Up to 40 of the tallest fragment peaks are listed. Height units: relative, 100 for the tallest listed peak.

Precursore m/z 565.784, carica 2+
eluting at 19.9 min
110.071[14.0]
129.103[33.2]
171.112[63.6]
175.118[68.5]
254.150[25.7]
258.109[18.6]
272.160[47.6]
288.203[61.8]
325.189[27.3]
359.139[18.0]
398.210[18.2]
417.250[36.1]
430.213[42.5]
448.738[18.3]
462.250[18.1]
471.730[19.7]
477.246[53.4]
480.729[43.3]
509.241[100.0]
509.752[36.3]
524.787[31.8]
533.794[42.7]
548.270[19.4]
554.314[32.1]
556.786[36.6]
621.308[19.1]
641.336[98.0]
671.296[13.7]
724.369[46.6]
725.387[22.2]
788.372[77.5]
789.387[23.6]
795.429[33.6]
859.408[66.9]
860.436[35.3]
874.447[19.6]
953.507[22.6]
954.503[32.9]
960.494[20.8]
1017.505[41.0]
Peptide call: LGTAM(+15.99)SHEIR - 99%
Modified residues: oxidation on M5
Molecular formula: C46H79N15O16S
Intensity explained: 63%
Backbone bonds with an ion: 8 of 9
Assigned peaks: 509.241 = y9^2, 641.336 = y5, 788.372 = y6, 175.118 = y1, 859.408 = y7, 171.112 = b2, 288.203 = y2, 477.246 = y9-64^2, 272.160 = b3, 724.369 = y6-64, 480.729 = y8^2, 430.213 = y7^2, 556.786 = prec-18^2, 417.250 = y3, 325.189 = b4-18, 254.150 = b3-18, 471.730 = y8-18^2, 398.210 = y7-64^2, 110.071 = H immonium

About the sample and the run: Organism of origin: Homo sapiens. Peptides were generated by digestion with trypsin. Peptides were fragmented with HCD.